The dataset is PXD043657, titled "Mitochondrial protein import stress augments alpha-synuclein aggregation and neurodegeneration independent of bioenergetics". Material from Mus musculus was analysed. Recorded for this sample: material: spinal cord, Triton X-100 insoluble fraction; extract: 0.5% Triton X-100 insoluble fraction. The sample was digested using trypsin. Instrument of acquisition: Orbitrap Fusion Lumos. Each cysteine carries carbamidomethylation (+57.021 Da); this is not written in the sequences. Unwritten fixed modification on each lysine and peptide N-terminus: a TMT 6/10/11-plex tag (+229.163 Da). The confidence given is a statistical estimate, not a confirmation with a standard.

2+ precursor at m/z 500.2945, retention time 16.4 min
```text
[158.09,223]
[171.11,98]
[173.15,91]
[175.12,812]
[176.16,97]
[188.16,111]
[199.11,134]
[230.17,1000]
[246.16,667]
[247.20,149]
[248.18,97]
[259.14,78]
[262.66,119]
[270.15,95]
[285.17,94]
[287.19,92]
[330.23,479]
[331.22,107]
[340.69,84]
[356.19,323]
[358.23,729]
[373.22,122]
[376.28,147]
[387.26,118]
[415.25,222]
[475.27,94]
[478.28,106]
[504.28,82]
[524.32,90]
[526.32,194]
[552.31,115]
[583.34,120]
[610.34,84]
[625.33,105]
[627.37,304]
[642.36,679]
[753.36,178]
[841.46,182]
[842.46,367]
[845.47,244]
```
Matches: {"QPATPTR": 0.90}
Molecular formula: C40[13C]4H75N12[15N]O13
Calculated mass: 998.5712 Da
Error: +3.3 ppm
Observed mass: 998.574 Da
Interpreted peaks: 175.12 (y1), 373.22 (y3), 642.36 (y6), 358.23 (b1), 526.32 (b3), 627.37 (b4), 158.09 (y1-NH3), 259.14 (y2-NH3), 356.19 (y3-NH3), 625.33 (y6-NH3), 610.34 (b4-NH3), 330.23 (a1), 171.11 (int(TP-CO)), 199.11 (int(TP)), 270.15 (int(PAT)), 230.17 (whole tag)